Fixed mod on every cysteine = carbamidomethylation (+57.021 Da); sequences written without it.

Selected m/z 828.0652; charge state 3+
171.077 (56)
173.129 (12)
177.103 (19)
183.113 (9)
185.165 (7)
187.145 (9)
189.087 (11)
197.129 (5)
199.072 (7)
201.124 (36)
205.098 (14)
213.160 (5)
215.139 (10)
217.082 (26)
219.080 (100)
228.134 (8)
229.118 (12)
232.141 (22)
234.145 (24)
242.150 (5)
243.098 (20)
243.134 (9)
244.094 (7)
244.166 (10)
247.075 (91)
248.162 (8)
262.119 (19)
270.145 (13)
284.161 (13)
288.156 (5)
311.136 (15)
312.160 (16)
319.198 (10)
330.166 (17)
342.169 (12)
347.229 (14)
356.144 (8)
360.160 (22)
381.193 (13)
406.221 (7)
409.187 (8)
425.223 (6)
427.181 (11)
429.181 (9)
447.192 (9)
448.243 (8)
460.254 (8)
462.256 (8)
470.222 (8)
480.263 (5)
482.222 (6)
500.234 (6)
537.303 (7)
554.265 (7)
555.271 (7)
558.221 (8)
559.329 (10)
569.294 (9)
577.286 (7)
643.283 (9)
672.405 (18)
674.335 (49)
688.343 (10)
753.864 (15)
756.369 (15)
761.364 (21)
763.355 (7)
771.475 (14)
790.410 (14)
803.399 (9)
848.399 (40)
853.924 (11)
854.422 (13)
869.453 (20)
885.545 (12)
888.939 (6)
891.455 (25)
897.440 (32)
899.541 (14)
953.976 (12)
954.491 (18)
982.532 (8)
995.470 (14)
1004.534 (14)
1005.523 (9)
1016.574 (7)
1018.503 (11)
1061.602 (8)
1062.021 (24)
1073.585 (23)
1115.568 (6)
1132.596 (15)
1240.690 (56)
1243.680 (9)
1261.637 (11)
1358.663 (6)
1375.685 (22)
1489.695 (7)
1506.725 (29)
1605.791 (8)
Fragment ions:
219.080  a2
234.145  y2
247.075  b2
270.145  int. STV-H2O
288.156  int. STV
330.166  int. LSE
347.229  y3
360.160  b3
429.181  b4-H2O
447.192  b4
462.256  y4
558.221  b5-H2O
577.286  y5
688.343  y12(2+)
753.864  y13(2+)
790.410  y7
803.399  y14(2+)
853.924  y15(2+)
854.422  y15(2+) iso1
891.455  y8
897.440  y16(2+)
953.976  y17(2+)
1004.534  y9
1018.503  y18(2+)
1062.021  y19(2+)
1115.568  y10-NH3
1132.596  y10
1261.637  y11
1358.663  y12-NH3
1375.685  y12
1489.695  y13-NH3
1506.725  y13
1605.791  y14
ID: DMLSELSTVMNEQITGRDDLSK (very high)
Theoretical neutral mass: 2481.1727 Da
Mass error: +0.4 ppm
Explained intensity: 40%
Protein: Dedicator of cytokinesis protein 10 (DOCK10, Q96BY6)
Residues: 2136-2157
Order not shown by the fragments: D1-M2, G16-R17, S21-K22

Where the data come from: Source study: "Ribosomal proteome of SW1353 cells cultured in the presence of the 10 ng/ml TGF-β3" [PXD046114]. The analysed material came from Homo sapiens. Conditions of this sample: strain: SW1353; material: isolated ribosomes (cytoplasmic fraction); treatment: TGF-beta3; dose: 10 ng/ml; time: 3 days; medium: DMEM high glucose with 10% fetal calf serum; extract: sucrose cushion ribosome pellet. Digestion: trypsin. The instrument in this experiment was Q Exactive HF.